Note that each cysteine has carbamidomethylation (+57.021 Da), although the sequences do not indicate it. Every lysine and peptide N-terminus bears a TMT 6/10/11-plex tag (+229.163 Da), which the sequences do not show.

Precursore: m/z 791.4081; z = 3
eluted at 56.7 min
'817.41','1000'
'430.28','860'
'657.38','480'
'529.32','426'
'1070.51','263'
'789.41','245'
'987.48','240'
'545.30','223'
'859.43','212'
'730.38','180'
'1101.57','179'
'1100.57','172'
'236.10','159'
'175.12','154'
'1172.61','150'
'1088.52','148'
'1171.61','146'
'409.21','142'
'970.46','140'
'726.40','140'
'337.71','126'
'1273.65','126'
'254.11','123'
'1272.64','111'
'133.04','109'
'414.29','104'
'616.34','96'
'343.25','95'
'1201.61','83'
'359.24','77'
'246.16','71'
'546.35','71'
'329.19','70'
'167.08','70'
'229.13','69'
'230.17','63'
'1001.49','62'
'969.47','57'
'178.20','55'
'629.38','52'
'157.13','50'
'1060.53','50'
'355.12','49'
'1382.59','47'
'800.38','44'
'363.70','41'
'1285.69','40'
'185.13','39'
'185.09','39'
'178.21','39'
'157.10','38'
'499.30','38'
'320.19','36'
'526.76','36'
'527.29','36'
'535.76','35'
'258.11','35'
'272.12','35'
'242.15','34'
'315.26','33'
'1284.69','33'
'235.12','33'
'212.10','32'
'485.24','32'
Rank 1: IADQCPSSLAIQENAN[Deamidated]ALAR
Reliability: very strong
Theoretical neutral mass: 2371.2005 Da | Error: +0.8 ppm | Matched intensity: 86% | Bond coverage: 18 of 19 | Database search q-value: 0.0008 | From protein: Fructose-bisphosphate aldolase B (Aldob, Q91Y97) | Protein positions: 154-173 | Taxon: Mus musculus | Stretches of unproven order: P6-S7
Ion assignments: {"133.04": "C(cam) immonium", "157.10": "PS-CO internal", "157.13": "LA-CO internal", "167.08": "PS-H2O internal", "175.12": "y1", "185.09": "PS internal", "185.13": "LA internal", "229.13": "y2-NH3", "230.17": "whole tag", "242.15": "IQ internal", "246.16": "y2", "254.11": "PSS-H2O internal", "258.11": "QE internal", "272.12": "PSS internal", "315.26": "a1", "343.25": "b1", "359.24": "y3", "414.29": "b2", "430.28": "y4", "485.24": "y9-H2O++", "529.32": "b3", "545.30": "y5", "616.34": "y6", "629.38": "a4", "657.38": "b4", "730.38": "y7", "789.41": "a5", "800.38": "b5-NH3", "817.41": "b5", "859.43": "y8", "969.47": "y9-H2O", "970.46": "y9-NH3", "987.48": "y9", "1001.49": "b7", "1060.53": "a8", "1070.51": "b8-H2O", "1088.52": "b8", "1100.57": "y10", "1101.57": "y10 13C", "1171.61": "y11", "1172.61": "y11 13C", "1201.61": "b9", "1272.64": "b10", "1273.65": "b10 13C", "1284.69": "y12", "1285.69": "y12 13C"}

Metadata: The sample is from Mus musculus. Sample conditions: run type: fraction series; material: liver; genotype: Hlcs floxed; time: 24 h fasted; tmt mix: eGFP-injected control and iCre-injected Hlcs liver knockout; fraction: 18. The proteins underwent trypsin digestion. Instrument and fragmentation method: Orbitrap Fusion Lumos, HCD.